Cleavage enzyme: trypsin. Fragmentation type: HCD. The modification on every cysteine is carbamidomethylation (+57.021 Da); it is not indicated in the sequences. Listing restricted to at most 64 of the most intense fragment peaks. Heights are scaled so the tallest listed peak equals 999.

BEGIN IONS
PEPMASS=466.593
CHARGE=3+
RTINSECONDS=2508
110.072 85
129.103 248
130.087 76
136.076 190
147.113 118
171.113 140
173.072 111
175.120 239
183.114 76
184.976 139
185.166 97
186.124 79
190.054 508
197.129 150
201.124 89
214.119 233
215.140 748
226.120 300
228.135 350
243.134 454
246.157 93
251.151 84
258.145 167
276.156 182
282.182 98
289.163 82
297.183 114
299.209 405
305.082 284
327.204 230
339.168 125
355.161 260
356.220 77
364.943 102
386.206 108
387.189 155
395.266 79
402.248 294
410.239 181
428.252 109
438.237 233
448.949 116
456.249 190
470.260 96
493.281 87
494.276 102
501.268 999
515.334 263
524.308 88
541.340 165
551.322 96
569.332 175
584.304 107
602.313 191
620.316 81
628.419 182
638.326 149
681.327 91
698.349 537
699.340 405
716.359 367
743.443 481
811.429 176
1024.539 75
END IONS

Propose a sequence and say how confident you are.
1. LELGGVINTPQEK	99%

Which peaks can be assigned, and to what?
y4 at 501.268, a2 at 215.140, y6-H2O at 698.349, b2 at 243.134, y6-NH3 at 699.340, y6 at 716.359, int IN at 228.135, int PQ at 226.120, int PQE at 355.161, y1-H2O at 129.103, int GGV at 214.119, int VIN at 327.204, y5 at 602.313, y8-NH3²⁺ at 456.249, y2 at 276.156, y7-H2O at 811.429, b6 at 569.332, y2-H2O at 258.145, a6 at 541.340, y3-NH3 at 387.189, int LG at 171.113, y1 at 147.113, int VINT at 428.252, y3-H2O at 386.206, y5-H2O at 584.304, b5 at 470.260, b6-H2O at 551.322, b3 at 356.220, y1-NH3 at 130.087, y10-H2O at 1024.539

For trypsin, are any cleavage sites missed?
No.